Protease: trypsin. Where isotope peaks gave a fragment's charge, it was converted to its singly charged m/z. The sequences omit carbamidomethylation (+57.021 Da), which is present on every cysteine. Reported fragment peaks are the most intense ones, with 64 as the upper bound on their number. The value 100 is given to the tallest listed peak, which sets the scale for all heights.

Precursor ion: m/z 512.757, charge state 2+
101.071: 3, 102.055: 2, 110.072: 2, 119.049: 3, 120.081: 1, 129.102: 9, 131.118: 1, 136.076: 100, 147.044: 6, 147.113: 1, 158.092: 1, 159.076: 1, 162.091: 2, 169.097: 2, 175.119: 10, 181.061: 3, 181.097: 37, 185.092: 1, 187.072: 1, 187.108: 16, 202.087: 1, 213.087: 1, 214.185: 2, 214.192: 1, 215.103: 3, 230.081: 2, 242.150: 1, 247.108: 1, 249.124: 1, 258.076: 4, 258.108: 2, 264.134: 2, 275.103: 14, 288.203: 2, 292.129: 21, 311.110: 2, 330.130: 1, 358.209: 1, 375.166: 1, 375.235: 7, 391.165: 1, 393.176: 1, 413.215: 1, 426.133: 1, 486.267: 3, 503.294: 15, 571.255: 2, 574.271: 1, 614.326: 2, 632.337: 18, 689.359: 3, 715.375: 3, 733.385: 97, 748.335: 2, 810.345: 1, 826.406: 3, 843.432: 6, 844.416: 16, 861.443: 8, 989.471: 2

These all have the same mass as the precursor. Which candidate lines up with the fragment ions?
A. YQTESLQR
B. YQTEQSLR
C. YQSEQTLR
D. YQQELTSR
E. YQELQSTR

Answer: B

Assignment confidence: very high, 99%
Peak labels:
| m/z | ion |
|---|---|
| 136.076 | imm. Y |
| 733.385 | y6+ |
| 292.129 | b2+ |
| 632.337 | y5+ |
| 844.416 | y7-NH3+ |
| 503.294 | y4+ |
| 275.103 | b2-NH3+ |
| 175.119 | y1+ |
| 861.443 | y7+ |
| 375.235 | y3+ |
| 843.432 | y7-H2O+ |
| 101.071 | imm. Q |
| 715.375 | y6-H2O+ |
| 486.267 | y4-NH3+ |
| 264.134 | a2+ |
| 288.203 | y2+ |
| 614.326 | y5-H2O+ |
| 258.108 | EQ internal |
| 102.055 | imm. E |
| 158.092 | y1-NH3+ |
| 358.209 | y3-NH3+ |
| 393.176 | b3+ |
| 375.166 | b3-H2O+ |